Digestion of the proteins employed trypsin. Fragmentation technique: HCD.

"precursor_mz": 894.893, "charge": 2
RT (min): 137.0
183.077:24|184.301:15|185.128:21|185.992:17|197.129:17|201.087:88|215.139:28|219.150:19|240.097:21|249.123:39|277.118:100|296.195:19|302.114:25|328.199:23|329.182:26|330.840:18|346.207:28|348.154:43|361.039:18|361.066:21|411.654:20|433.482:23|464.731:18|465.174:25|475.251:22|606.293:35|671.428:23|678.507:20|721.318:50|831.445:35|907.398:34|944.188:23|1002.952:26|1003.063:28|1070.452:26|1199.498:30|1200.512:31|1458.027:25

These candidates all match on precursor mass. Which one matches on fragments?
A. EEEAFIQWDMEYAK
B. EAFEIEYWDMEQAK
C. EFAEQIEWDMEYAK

B, that is, EAFEIEYWDMEQAK. Matching b and y ions: 1 for A, 9 for B and 3 for C.

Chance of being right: 99%
Interpreted peaks:
b2-H2O 183.077
b2 201.087
y3-H2O 328.199
y3-NH3 329.182
y3 346.207
b3 348.154
int. YWD 465.174
y4 475.251
y5 606.293
y6 721.318
y7 907.398
y8 1070.452
y9 1199.498